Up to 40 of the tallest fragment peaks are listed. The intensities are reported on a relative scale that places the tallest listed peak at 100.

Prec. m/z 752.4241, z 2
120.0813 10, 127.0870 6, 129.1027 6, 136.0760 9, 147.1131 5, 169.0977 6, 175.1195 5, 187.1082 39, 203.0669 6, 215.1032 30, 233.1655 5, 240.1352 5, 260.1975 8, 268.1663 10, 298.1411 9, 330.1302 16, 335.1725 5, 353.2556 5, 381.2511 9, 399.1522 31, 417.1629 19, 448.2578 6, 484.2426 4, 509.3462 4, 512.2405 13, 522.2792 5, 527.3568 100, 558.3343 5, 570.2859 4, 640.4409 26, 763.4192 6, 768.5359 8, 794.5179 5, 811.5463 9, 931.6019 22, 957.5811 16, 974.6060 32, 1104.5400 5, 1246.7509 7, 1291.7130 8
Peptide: DVDSIYK[Carbamyl]IPGLLK (90%)
Modified residues: carbamylation on K7
Chemical formula: C69H114N16O21
Calculated mass: 1502.8344 Da
Precursor error: -0.5 ppm
Matched intensity: 76%
Cleavages seen: 9 of 12
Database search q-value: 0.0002
Peaks accounted for: 527.3568 [y_5]; 187.1082 [a_2]; 974.6060 [y_8]; 399.1522 [b_4-H2O]; 215.1032 [b_2]; 640.4409 [y_6]; 417.1629 [b_4]; 957.5811 [y_8-NH3]; 330.1302 [b_3]; 512.2405 [b_5-H2O]; 268.1663 [int IPG]; 811.5463 [y_7]; 136.0760 [imm. Y]; 381.2511 [int IPGL]; 260.1975 [y_2]; 129.1027 [y_1-H2O]; 203.0669 [int DS]; 448.2578 [int IYK[Carbamyl]]; 147.1131 [y_1]; 794.5179 [y_7-NH3]; 335.1725 [int YK[Carbamyl]]

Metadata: Species sampled: Enterobacter cloacae. Conditions of this sample: strain: ATCC 23355; material: cell lysate; extract: streptavidin enrichment of click-labelled proteins. The proteins underwent trypsin digestion. What were the spectra measured on? Q Exactive Plus. Note that fragments of known charge are reported as if singly charged.